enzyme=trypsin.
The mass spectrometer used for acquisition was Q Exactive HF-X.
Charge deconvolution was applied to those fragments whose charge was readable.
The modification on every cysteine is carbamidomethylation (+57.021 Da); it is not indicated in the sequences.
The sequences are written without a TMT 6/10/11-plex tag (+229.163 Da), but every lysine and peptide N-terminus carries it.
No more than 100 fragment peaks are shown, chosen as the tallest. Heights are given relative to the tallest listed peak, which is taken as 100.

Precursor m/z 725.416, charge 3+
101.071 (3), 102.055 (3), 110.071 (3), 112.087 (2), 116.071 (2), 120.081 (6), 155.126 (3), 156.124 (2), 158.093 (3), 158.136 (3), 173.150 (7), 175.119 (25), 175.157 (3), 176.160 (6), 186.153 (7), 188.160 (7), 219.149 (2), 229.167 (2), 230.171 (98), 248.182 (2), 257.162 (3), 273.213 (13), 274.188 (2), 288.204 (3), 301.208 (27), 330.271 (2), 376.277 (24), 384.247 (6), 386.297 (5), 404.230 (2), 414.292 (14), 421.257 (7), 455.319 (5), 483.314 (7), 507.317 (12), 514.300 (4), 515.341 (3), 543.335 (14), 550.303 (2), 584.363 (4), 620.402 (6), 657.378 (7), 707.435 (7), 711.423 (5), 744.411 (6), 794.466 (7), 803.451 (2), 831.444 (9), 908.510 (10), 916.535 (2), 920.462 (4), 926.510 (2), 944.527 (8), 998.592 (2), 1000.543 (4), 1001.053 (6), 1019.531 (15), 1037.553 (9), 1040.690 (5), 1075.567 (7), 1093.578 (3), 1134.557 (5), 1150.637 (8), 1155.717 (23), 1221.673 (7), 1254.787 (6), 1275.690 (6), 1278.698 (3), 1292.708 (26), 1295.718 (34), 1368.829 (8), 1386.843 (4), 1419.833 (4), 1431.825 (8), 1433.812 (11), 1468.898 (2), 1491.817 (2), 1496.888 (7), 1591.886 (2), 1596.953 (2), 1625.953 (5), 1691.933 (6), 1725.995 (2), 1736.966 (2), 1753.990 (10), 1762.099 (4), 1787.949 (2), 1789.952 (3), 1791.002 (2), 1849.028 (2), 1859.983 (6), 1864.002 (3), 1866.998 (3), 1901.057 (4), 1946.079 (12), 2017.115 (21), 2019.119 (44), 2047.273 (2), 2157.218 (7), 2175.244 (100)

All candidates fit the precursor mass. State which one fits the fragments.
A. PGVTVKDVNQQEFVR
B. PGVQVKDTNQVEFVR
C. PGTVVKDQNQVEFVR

Answer: A (PGVTVKDVNQQEFVR). Matched b and y ions per candidate: 20 for A, 10 for B and 14 for C.

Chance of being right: 0.99
Assigned peaks:
tag ion: 230.171
y(1): 175.119
b(7): 1155.717
y(8): 1019.531
b(12): 1753.990
b(9): 1368.829
y(3): 421.257
b(10): 1496.888
b(3): 483.314
immonium F: 120.081
y(12): 1691.933
b(2): 384.247
b(8): 1254.787
y(9): 1134.557
b(6): 1040.690
a(3): 455.319
b(4): 584.363
y(7): 920.462
b(13): 1901.057
y(1)-NH3: 158.093
immonium E: 102.055
immonium Q: 101.071
y(2)-NH3: 257.162
a(12): 1725.995
y(4): 550.303
a(10): 1468.898
b(12)-NH3: 1736.966
y(10): 1491.817
y(3)-NH3: 404.230
y(2): 274.188
immonium R-NH3: 112.087
y(13): 1791.002